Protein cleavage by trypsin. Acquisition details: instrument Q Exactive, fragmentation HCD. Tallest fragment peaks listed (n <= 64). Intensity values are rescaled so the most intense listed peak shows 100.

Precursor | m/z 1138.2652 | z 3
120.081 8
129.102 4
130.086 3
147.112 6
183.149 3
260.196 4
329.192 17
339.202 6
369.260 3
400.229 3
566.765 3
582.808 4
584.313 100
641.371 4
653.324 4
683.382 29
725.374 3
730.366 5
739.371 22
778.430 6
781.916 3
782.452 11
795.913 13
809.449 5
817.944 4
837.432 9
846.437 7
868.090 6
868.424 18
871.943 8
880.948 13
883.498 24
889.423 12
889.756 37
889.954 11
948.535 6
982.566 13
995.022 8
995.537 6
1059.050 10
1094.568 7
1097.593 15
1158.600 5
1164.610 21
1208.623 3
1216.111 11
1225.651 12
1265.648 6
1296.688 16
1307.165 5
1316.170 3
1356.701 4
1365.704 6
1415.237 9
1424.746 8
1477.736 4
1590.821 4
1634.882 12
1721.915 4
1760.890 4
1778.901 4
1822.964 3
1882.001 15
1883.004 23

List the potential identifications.
VLSANRHGLSEPSEITSPIQAQDVTVVPSAPGR
Reliability: secure, 99%
Alternative assignments: nothing close

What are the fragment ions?
| m/z | ion |
|---|---|
| 584.313 | y6 |
| 683.382 | y7 |
| 883.498 | y9 |
| 739.371 | b14(2+) |
| 1164.610 | b11 |
| 329.192 | y3 |
| 1296.688 | y13 |
| 1097.593 | y11 |
| 795.913 | b15(2+) |
| 982.566 | y10 |
| 880.948 | b17-H2O(2+) |
| 1225.651 | y12 |
| 1634.882 | y16 |
| 1216.111 | b23(2+) |
| 889.954 | b17(2+) |
| 782.452 | y8 |
| 1059.050 | b20(2+) |
| 837.432 | b16-H2O(2+) |
| 1415.237 | b27(2+) |
| 995.022 | b19(2+) |
| 1424.746 | y14 |
| 1094.568 | b21(2+) |
| 846.437 | b16(2+) |
| 778.430 | b7 |
| 1265.648 | b24(2+) |
| 948.535 | b9 |
| 339.202 | int PIQ |
| 1365.704 | b26(2+) |
| 1307.165 | b25-H2O(2+) |
| 730.366 | b14-H2O(2+) |
| 1158.600 | b22(2+) |
| 641.371 | b6 |
| 1778.901 | b17 |
| 1590.821 | b15 |
| 1356.701 | b26-H2O(2+) |
| 1760.890 | b17-H2O |
| 1477.736 | b14 |
| 817.944 | y16(2+) |
| 1721.915 | y17 |
| 582.808 | b11(2+) |
| 653.324 | int PIQAQD |
| 1316.170 | b25(2+) |
| 400.229 | y4 |
| 1208.623 | y12-NH3 |
| 1822.964 | y18 |